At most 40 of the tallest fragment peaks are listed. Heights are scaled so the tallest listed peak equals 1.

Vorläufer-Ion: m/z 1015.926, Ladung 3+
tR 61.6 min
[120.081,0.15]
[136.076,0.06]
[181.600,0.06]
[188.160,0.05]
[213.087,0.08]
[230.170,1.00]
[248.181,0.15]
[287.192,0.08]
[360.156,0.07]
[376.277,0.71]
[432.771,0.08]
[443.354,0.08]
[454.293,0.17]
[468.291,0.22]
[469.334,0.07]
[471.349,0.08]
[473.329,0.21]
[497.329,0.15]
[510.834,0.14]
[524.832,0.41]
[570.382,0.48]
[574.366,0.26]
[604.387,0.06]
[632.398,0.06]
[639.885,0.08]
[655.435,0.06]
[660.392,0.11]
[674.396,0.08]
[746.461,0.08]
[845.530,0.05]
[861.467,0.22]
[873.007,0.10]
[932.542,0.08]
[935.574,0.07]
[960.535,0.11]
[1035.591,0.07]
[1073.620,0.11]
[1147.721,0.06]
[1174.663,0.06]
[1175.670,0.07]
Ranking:
#1 (+229.16)-GPLYSNVLTPDK(+229.16)IPDFFIPPK(+229.16), 99%
Modified residues: a TMT 6/10/11-plex tag on the N-terminus, a TMT 6/10/11-plex tag on K12 and a TMT 6/10/11-plex tag on K21; Elemental formula: C138[13C]12H232N27[15N]3O36; Explained intensity: 60%; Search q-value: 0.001; From protein: C2 calcium-dependent domain containing 4C (C2cd4c, A0ABK0LDH7); Residues: 35-55; Species: Rattus norvegicus; Order not fixed by the main ion series: P2-L3, S5-N6, P10-I18
Interpreted peaks:
- immonium F, 120.081
- immonium Y, 136.076
- intact tag, 230.170
- b(1), 287.192
- internal PDF, 360.156
- y(1), 376.277
- a(3), 469.334
- y(2), 473.329
- b(3), 497.329
- y(3), 570.382
- a(4), 632.398
- b(4), 660.392
- b(6), 861.467
- a(7), 932.542
- b(7), 960.535
- b(8), 1073.620
- b(9), 1174.663
- b(9) M+1, 1175.670

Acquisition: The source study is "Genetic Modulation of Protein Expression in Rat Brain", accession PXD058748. The biological material was derived from Rattus norvegicus. Experimental condition: material: whole brain. The enzyme used for digestion was trypsin. Recorded with HCD fragmentation (instrument: Orbitrap Fusion).